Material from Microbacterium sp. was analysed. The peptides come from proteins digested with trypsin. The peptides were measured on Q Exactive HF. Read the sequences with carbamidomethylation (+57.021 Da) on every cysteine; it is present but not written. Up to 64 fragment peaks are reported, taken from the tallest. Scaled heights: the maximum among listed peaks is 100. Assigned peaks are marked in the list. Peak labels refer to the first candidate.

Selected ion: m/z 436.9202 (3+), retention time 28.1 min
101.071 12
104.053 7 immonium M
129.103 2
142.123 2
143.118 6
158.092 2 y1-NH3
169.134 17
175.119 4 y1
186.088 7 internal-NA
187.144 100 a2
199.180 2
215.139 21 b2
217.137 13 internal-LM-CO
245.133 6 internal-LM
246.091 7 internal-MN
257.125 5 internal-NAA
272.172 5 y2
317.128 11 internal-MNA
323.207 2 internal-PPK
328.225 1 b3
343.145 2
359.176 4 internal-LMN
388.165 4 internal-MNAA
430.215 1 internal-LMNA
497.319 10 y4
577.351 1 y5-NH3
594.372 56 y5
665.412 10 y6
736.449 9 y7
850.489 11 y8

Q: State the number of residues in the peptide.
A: A total of 12 residues.

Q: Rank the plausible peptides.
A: TLLMNAAPPKPR, probability 0.99